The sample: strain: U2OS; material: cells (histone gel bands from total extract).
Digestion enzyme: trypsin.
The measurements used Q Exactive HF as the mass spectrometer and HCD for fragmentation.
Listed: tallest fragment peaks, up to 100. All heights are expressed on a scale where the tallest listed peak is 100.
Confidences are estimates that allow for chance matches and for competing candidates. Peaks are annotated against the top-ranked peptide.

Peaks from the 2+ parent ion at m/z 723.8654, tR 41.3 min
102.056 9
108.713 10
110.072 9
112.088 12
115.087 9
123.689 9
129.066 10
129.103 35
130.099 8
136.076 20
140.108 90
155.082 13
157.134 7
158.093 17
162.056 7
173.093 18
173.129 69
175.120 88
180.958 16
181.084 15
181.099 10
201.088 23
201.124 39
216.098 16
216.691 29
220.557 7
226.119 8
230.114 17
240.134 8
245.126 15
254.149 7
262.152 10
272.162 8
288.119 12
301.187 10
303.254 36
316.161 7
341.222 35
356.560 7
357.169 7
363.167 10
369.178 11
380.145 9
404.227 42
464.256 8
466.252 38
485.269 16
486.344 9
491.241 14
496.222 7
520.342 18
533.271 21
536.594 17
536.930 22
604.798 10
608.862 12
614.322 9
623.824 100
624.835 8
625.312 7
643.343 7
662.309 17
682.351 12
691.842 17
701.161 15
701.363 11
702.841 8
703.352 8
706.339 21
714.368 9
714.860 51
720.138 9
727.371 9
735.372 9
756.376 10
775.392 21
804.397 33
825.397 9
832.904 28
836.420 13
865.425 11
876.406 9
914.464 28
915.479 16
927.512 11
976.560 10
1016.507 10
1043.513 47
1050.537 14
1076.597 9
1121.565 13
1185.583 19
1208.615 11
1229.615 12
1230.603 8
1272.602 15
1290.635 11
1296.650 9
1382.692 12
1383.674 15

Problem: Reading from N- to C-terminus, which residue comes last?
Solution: Residue: arginine (R).

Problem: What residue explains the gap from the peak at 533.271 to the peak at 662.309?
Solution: Observed 129.038, residue mass 129.043, matched to glutamate (E).

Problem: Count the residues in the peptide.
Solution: 13 amino acid residues.

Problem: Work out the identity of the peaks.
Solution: y(1) +R 175.120 | y(2) +S 262.152 | y(4) +AA 404.227 | y(5) +E 533.271 | y(6) +E 662.309 | y(7) +L 775.392 | y(8)^2 +R 466.252 | y(11)^2 +SVE 623.824 | b(2) +AE 201.088 | b(3) +S 288.119 | b(8) 914.464 | b(9) +E 1043.513 | b(11) +AA 1185.583 | b(12) +S 1272.602 | y(1)-17 158.093 | y(2)-17 245.126 | y(3)-17 316.161 | y(11)-17 1229.615 | b(4)-18 369.178 | a(2) 173.093 | precursor-18^2 714.860 | internal AAS 230.114 | immonium E 102.056 | immonium R-17 112.088

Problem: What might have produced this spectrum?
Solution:
#1 AESVERLEEAASR | 99%

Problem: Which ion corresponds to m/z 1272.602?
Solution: m/z 1272.602 is b(12): the first 12 residues (AESVERLEEAAS), charge 1+.

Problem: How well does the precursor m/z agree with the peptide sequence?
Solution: From the calculated m/z, 723.8628, an error of +3.6 ppm follows.

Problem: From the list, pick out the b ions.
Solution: b2, b3, b8, b9, b11 and b12.

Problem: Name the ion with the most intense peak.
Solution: Identity of m/z 623.824: y(11)^2 - the last 11 residues (SVERLEEAASR), charge 2+.